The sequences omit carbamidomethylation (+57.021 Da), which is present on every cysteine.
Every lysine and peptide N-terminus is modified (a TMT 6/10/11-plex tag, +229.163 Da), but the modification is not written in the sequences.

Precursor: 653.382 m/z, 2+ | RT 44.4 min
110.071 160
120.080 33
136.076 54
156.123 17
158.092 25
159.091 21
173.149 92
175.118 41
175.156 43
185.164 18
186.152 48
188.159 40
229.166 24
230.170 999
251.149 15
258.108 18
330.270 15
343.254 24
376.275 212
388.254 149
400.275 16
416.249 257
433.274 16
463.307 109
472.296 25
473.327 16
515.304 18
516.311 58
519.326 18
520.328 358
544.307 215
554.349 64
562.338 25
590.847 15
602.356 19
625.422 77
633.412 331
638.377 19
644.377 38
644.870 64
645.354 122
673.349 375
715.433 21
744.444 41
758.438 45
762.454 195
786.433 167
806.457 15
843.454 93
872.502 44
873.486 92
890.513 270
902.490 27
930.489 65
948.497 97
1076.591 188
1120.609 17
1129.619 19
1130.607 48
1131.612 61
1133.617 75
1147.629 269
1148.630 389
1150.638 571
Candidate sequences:
  WQELGSK (prob. 0.99)
Monoisotopic mass: 1304.7494 Da; Share of listed intensity explained: 61%; Protein match: Myosin-binding protein C, fast-type (Mybpc2, Q5XKE0); Location: 89-95; Precursor neutral mass: 1304.749 Da; Stretches of unproven order: none
Fragment annotation:
y1: 376.28
y2: 463.31
y3: 520.33
y4: 633.41
y5: 762.45
y6: 890.51
b1: 416.25
b2: 544.31
b3: 673.35
b4: 786.43
b5: 843.45
b6: 930.49
y5-H2O: 744.44
y6-H2O: 872.50
y6-NH3: 873.49
a1: 388.25
a2: 516.31
a3: 645.35
a4: 758.44
a6: 902.49
parent-H2O^2: 644.38
parent-NH3^2: 644.87
internal QE: 258.11
imm W: 159.09
cleaved tag: 230.17

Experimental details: Material from Mus musculus was analysed. Enzyme: trypsin. Mass spectrometer Orbitrap Exploris 240, fragmentation HCD.